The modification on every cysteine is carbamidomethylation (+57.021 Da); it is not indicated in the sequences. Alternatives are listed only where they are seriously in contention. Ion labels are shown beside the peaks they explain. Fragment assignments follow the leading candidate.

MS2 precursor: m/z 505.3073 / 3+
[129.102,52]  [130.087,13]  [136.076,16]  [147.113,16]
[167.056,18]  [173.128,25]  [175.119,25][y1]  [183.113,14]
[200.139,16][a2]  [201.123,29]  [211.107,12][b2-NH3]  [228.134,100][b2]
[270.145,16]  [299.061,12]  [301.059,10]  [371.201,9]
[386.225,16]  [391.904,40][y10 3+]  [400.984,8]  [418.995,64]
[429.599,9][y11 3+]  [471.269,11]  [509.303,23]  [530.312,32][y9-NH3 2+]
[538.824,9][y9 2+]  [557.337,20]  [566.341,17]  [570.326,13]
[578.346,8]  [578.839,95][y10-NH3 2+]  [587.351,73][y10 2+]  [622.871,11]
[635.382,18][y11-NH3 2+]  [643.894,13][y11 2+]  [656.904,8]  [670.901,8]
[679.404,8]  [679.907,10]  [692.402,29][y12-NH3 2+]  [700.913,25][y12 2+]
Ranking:
#1 INIPPQRGPRPIR | very likely, 90%
Modifications: none; Taxon: Homo sapiens; Measured neutral mass: 1512.900 Da; Stretches of unproven order: P5-I12

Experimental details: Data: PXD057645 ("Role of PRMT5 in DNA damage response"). Organism(s): Homo sapiens. Proteins were digested with trypsin. Instrument: Orbitrap Exploris 240 (fragmentation by HCD).